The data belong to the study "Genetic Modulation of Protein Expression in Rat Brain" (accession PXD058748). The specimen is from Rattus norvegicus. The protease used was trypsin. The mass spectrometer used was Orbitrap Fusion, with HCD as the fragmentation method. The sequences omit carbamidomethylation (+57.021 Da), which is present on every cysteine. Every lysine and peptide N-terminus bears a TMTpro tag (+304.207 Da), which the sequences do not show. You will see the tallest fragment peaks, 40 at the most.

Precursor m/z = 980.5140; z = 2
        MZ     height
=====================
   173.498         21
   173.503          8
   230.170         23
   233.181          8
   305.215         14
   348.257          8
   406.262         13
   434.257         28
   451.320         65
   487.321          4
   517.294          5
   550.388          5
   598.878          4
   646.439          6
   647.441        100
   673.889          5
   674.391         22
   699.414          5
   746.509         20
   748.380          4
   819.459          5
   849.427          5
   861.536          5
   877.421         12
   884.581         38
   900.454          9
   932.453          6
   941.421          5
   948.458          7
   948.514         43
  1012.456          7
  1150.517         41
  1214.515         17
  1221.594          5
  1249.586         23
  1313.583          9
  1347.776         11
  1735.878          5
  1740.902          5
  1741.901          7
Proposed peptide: EM(ox)SGSEASDVPVK (almost certain)
Modified residues: oxidation on M2
Calculated mass: 1959.0116 Da
Mass error: +0.9 ppm
Bonds covered: 8 of 12
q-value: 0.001
Measured neutral mass: 1959.013 Da
Order taken from the database: M2-E6
Interpreted peaks:
ion	m/z
y1	451.320
y2	550.388
y3	647.441
y4	746.509
y5	861.536
b1	434.257
b6	941.421
b7	1012.456
b9	1214.515
b10	1313.583
b2-CH4SO	517.294
b5-CH4SO	748.380
b6-CH4SO	877.421
b7-CH4SO	948.458
b9-CH4SO	1150.517
b10-CH4SO	1249.586
a1	406.262
prec-CH4SO^2	948.514
tag ion	305.215